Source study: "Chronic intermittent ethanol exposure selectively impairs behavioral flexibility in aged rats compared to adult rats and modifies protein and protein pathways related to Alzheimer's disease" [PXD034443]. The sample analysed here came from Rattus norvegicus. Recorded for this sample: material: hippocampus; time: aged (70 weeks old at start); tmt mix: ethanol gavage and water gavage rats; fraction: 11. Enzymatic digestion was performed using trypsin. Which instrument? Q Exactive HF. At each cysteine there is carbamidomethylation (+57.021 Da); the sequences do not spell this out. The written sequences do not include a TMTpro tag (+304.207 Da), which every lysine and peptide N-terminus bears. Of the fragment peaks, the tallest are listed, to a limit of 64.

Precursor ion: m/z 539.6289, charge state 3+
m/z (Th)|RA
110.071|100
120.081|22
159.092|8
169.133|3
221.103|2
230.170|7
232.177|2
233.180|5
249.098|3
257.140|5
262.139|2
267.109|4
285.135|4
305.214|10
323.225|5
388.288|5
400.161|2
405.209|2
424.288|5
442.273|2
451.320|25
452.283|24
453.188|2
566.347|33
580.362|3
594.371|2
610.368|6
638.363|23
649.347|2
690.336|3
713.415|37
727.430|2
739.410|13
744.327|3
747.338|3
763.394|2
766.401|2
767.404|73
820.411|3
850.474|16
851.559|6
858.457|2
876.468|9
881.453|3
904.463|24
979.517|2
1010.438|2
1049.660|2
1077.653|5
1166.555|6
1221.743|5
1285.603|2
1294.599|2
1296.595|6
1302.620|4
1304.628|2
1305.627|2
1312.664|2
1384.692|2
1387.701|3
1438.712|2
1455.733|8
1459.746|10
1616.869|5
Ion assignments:
- 451.320: y1 +K
- 566.347: y2 +D
- 713.415: y3 +F
- 850.474: y4 +H
- 979.517: y5 +E
- 452.283: b1 +F
- 638.363: b2 +W
- 767.404: b3 +E
- 904.463: b4 +H
- 1166.555: b6 +FD
- 424.288: a1
- 610.368: a2
- 739.410: a3
- 876.468: a4
- 1616.869: prec
- 249.098: EH-H2O internal
- 257.140: HF-CO internal
- 267.109: EH internal
- 285.135: HF internal
- 400.161: HFD internal
- 453.188: WEH internal
- 110.071: H immonium
- 120.081: F immonium
- 159.092: W immonium
- 305.214: tag ion
Candidates: {"FWEHFDK": 0.99}
Mods: only the fixed ones | Precursor mass error: +0.3 ppm | Observed mass: 1615.865 Da | Specificity: one end was not made by the enzyme | Residues whose order the peaks leave open: none